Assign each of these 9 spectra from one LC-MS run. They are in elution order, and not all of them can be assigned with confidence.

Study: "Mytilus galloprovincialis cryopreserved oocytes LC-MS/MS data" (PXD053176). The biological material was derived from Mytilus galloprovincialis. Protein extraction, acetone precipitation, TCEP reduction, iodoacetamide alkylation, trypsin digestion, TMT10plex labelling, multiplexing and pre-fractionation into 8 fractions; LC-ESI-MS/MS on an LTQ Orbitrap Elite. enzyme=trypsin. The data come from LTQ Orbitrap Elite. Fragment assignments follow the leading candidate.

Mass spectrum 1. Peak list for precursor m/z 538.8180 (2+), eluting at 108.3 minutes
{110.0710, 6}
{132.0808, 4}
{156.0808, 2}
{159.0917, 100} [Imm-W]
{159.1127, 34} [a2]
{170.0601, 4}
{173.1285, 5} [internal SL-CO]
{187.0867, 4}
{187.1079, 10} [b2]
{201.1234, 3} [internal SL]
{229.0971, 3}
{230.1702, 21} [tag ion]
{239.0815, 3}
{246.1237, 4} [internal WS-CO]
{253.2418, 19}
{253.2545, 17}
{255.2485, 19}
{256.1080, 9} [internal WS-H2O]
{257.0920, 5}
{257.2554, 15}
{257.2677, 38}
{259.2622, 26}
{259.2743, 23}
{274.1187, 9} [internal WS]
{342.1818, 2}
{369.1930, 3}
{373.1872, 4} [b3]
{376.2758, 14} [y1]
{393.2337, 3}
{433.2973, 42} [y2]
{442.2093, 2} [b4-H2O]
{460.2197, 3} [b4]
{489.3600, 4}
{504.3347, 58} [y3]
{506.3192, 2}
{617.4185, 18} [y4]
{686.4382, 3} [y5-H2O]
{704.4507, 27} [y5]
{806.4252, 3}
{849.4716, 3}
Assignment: SVWSLAGK[+229.1629] [0.99]
Precursor mass error: -1.3 ppm; Explained intensity: 64%

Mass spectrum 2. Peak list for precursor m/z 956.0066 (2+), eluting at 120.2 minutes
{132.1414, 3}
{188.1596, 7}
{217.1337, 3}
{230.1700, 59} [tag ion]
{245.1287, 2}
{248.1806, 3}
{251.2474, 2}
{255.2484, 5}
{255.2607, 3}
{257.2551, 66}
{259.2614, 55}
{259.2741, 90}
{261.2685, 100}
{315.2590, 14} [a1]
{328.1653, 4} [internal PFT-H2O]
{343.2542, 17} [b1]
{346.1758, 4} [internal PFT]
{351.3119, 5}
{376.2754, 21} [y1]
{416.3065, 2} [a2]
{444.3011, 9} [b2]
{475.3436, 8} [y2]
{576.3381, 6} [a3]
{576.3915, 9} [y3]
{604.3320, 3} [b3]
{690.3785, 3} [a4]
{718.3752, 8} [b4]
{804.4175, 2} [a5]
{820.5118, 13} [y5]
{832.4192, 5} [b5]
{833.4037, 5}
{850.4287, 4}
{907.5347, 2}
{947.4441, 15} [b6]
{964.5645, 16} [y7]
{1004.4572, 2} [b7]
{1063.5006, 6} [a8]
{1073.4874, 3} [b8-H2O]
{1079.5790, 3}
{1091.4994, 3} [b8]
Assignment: [+229.1629]-LTC[+57.0215]NNN[+0.9840]GSPFTVK[+229.1629] [0.99]
Precursor mass error: +0.7 ppm; Explained intensity: 39%

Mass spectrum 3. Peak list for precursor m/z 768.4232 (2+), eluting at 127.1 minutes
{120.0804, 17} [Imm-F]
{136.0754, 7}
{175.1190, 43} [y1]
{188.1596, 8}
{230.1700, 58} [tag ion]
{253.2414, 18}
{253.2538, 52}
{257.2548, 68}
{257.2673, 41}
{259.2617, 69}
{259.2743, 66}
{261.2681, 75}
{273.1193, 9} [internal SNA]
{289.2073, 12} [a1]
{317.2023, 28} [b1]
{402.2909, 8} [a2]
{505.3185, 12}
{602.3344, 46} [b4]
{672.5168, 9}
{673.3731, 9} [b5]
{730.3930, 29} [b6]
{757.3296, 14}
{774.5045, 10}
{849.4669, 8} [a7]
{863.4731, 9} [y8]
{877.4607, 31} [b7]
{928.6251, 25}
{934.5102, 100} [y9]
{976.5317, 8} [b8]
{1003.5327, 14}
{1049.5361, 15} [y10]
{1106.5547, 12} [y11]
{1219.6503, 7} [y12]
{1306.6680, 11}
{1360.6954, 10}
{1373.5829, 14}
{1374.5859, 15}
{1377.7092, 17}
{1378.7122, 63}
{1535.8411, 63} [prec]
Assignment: [+229.1629]-SLGN[+0.9840]AGFVSNAIR [0.99]
Precursor mass error: +0.8 ppm; Explained intensity: 45%

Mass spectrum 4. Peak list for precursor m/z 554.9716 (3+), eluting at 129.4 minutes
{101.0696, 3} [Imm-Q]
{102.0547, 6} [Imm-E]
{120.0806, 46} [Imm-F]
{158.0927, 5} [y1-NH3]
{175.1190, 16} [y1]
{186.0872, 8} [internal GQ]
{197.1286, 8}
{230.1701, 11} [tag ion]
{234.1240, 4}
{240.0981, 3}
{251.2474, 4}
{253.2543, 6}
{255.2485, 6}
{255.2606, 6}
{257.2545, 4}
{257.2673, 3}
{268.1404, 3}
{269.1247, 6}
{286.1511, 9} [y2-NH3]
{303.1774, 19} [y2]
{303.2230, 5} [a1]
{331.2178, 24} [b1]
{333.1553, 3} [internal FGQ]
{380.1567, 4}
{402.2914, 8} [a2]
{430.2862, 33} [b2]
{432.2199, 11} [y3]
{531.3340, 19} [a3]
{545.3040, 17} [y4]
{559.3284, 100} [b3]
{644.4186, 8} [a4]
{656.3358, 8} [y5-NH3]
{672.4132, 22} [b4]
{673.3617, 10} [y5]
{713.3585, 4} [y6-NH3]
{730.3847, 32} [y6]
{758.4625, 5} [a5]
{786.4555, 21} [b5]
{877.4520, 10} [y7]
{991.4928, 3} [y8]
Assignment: [+229.1629]-TVEINFGQLEQR [0.99]
Precursor mass error: -0.6 ppm; Explained intensity: 89%; Termini: one end was not made by the enzyme

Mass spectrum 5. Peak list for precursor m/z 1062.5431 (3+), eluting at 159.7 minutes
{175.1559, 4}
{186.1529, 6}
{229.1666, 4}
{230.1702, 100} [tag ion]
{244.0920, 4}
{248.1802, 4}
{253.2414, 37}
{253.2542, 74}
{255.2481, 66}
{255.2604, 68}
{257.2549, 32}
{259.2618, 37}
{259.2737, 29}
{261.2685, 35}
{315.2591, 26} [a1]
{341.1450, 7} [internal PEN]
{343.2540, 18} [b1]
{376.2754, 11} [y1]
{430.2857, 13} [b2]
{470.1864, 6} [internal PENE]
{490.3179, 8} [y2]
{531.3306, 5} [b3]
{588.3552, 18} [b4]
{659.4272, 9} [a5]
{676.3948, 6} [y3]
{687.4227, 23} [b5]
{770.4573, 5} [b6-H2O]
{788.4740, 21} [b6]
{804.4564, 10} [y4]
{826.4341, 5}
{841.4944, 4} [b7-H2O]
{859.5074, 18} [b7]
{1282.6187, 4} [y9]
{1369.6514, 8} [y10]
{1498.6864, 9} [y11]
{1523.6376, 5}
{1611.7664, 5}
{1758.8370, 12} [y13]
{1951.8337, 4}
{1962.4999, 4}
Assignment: [+229.1629]-ISTGVTAPENEVFIESGNLGDQWNK[+229.1629] plus a sodium ion in place of a proton (+21.982 Da), site not determined [0.90]

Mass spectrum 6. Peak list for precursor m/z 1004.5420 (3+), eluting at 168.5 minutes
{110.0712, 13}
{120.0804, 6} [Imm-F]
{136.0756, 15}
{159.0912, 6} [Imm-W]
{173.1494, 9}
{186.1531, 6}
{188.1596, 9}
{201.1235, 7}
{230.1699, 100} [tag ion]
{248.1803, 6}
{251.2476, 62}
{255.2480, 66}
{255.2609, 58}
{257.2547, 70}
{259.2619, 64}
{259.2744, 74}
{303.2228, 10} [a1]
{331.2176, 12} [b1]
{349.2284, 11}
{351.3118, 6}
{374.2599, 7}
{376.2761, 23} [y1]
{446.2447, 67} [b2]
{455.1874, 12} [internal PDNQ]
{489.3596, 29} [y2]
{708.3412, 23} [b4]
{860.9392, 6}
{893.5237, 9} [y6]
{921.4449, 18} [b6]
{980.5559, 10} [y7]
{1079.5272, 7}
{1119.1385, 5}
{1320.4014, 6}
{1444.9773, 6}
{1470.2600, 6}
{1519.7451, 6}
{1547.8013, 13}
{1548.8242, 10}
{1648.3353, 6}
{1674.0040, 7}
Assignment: [+229.1629]-TN[+0.9840]FDVNWK[+229.1629]PDNQISAAFDLK[+229.1629] [0.90]
Precursor mass error: +1.1 ppm; Explained intensity: 37%

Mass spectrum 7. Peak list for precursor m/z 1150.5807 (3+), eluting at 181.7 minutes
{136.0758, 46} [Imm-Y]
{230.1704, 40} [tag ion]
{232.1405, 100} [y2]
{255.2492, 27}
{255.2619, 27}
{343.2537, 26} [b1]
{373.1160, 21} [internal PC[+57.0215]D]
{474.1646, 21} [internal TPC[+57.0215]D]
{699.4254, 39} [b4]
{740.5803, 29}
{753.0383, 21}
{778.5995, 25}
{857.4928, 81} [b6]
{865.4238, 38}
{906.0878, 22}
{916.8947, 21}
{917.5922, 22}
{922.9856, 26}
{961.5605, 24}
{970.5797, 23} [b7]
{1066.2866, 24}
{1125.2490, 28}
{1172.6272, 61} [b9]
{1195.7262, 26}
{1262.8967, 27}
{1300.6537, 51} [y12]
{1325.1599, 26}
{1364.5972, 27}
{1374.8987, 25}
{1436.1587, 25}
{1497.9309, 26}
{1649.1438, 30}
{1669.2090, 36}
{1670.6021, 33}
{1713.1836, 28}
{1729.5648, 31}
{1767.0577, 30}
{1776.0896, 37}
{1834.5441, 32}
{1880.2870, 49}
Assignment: [+229.1629]-LLQDTGISDYLQVTPC[+57.0215]DHSVLPFTTAN[+0.9840]GR picked at isotope +1 [0.80]

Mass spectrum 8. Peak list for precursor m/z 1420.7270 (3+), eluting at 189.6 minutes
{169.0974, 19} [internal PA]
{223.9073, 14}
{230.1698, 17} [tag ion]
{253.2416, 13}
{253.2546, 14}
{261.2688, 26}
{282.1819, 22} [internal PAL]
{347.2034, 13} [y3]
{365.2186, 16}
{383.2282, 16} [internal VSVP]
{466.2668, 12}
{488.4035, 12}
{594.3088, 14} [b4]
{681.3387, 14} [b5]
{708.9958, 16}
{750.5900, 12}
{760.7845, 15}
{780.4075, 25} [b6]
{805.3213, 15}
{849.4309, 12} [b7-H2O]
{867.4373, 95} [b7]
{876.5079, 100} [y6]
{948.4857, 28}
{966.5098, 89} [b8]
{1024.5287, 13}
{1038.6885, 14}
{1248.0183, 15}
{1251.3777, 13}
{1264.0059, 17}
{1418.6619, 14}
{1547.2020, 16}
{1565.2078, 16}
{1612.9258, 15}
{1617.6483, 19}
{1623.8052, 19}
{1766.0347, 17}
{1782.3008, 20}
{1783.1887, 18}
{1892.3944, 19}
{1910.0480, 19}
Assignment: [+229.1629]-YSGGSVSVPALTITNVQLSDVGEYVC[+57.0215]EITN[+0.9840]GK[+229.1629]DTAR [0.60]

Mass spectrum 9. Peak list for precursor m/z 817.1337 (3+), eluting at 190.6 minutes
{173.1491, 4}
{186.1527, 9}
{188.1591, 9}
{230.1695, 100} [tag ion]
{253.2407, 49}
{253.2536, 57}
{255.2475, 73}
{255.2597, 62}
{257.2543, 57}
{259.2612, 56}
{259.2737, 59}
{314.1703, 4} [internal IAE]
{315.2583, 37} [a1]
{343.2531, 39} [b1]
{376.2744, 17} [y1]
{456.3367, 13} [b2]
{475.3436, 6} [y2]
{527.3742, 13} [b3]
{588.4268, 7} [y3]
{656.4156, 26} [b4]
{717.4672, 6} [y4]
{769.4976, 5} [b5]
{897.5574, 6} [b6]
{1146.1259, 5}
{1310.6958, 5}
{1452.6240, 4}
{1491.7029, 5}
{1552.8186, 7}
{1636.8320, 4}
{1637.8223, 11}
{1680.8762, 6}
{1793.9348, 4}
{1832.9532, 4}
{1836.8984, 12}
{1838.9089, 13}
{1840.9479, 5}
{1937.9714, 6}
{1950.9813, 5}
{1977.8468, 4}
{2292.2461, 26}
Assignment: [+229.1629]-LIAEIQLEQQSVEELVK[+229.1629] with a sodium ion in place of a proton (+21.982 Da) (unlocalised) [0.90]